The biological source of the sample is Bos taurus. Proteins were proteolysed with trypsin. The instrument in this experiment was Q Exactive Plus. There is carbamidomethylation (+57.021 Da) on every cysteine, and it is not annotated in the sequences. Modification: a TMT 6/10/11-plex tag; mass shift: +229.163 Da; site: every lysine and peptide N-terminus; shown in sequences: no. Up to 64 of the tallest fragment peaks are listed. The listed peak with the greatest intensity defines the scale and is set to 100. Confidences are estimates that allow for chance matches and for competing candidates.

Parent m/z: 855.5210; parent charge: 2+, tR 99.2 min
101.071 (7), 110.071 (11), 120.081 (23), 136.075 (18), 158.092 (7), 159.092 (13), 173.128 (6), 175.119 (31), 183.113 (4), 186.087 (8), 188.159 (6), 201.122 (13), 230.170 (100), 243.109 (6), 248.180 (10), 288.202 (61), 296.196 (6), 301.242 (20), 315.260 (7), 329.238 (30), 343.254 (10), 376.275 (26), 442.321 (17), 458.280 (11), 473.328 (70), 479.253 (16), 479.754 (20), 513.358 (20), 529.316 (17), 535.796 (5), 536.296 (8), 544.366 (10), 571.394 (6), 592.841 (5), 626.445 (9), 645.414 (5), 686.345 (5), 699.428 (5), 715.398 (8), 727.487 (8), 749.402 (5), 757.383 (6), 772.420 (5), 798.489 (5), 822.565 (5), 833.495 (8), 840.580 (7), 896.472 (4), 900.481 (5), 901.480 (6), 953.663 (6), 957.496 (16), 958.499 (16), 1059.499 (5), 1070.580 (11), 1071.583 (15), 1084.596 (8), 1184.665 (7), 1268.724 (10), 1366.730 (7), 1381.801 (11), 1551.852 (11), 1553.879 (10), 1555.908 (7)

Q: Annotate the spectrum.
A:
158.092: y1-NH3
175.119: y1
230.170: tag ion
288.202: y2
301.242: a1
329.238: b1
442.321: b2
513.358: b3
626.445: b4
686.345: y6
727.487: b5
757.383: y7
822.565: b6-H2O
840.580: b6
953.663: b7
1084.596: y10
1268.724: y12
1381.801: y13

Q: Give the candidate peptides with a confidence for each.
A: VIAITLLAGPEDLR - 99%
Probable co-eluting peptide: LGEYGFQNALIVR/2 at m/z 854.98, with b3 529.316, y5 571.394, b5 749.402, b6 896.472